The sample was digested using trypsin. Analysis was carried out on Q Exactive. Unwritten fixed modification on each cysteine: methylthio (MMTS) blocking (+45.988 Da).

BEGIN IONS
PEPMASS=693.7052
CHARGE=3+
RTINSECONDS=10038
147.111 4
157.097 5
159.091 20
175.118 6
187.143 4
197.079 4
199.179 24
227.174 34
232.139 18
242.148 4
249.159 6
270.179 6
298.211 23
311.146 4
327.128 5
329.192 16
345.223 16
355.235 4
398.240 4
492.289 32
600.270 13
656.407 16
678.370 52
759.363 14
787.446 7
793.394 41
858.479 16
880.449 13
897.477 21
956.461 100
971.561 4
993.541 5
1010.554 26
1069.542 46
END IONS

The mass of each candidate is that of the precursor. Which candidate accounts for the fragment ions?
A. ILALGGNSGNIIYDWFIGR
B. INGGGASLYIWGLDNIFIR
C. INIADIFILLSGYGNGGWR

(A)

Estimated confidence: 0.99
Fragment matches:
- y7, 956.46
- y5, 678.37
- y8, 1069.54
- y6, 793.39
- b2, 227.17
- y4, 492.29
- b11, 1010.55
- a2, 199.18
- b3, 298.21
- b10, 897.48
- imm. W, 159.09
- y2, 232.14
- y3, 345.22
- b10-NH3, 880.45
- y1, 175.12
- b11-NH3, 993.54
- int. GNII, 398.24
- int. ALG, 242.15
- int. LALG, 355.24